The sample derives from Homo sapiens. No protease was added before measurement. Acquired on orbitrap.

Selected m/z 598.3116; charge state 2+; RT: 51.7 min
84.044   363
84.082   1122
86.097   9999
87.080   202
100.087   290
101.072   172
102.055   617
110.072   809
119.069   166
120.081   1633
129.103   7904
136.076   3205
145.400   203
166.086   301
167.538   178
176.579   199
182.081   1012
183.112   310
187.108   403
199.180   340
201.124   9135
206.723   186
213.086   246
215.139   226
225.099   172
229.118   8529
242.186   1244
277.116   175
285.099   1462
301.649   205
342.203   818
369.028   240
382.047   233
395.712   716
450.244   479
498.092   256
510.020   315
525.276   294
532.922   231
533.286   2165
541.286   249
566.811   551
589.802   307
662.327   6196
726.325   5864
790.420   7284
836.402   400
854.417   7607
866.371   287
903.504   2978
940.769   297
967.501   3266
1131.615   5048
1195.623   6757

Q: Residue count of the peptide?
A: Residues: 9.

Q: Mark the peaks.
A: 166.086 [y1 +F], 450.244 [y3 +RQ], 726.325 [y5 +EM(ox)], 854.417 [y6 +K], 967.501 [y7 +I], 229.118 [b2 +DL], 342.203 [b3 +I], 277.116 [y2-NH3], 533.286 [y4-CH4SO], 662.327 [y5-CH4SO], 790.420 [y6-CH4SO], 836.402 [y6-H2O], 903.504 [y7-CH4SO], 201.124 [a2], 589.802 [parent-NH3 2+], 242.186 [internal IK], 84.044 [imm E-H2O], 84.082 [imm K-NH3], 86.097 [imm L/I], 101.072 [imm Q], 102.055 [imm E], 120.081 [imm F]

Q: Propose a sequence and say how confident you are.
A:
1. DLIKEM(ox)RQF (99%)